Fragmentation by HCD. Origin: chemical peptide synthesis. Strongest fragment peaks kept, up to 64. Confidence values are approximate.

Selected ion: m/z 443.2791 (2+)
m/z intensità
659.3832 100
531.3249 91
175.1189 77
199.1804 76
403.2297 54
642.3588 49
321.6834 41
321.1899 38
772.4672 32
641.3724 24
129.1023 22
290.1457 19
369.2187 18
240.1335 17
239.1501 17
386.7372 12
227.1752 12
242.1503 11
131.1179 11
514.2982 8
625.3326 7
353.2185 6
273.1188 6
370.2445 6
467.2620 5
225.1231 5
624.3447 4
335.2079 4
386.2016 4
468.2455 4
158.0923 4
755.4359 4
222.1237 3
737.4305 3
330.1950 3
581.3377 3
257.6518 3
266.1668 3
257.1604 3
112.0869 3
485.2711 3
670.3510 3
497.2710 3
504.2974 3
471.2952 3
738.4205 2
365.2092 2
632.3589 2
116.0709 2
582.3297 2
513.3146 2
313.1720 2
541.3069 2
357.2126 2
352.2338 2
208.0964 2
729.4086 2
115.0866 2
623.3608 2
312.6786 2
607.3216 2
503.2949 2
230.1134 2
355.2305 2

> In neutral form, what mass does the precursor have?
In daltons, 884.544, from (m/z − 1.00728) × 2.

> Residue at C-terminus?
Arginine, R.

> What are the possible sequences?
* LLQKLDR (99%)

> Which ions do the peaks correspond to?
659.38 [y(5)], 531.32 [y(4)], 175.12 [y(1)], 199.18 [a(2)], 403.23 [y(3)], 642.36 [y(5)-NH3], 321.68 [y(5)-NH3²⁺], 321.19 [y(5)-H2O²⁺], 772.47 [y(6)], 641.37 [y(5)-H2O], 290.15 [y(2)], 386.74 [y(6)²⁺], 227.18 [b(2)], 242.15 [LQ internal], 514.30 [y(4)-NH3], 273.12 [y(2)-NH3], 370.24 [LQK internal], 386.20 [y(3)-NH3], 158.09 [y(1)-NH3], 755.44 [y(6)-NH3], 330.20 [y(5)²⁺], 257.65 [y(4)-NH3²⁺], 266.17 [y(4)²⁺], 257.16 [y(4)-H2O²⁺], 112.09 [immonium R-NH3], 485.27 [QKLD internal], 513.31 [y(4)-H2O], 357.21 [KLD internal], 355.23 [b(3)]

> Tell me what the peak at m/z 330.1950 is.
The peak at m/z 330.1950 belongs to y(5)²⁺, i.e. the last 5 residues (QKLDR), charge 2+.

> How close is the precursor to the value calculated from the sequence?
The calculated m/z comes out at 443.2795, for an error of -0.8 ppm.

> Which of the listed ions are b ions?
b2 and b3.

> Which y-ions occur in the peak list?
y1, y2, y3, y4, y5 and y6.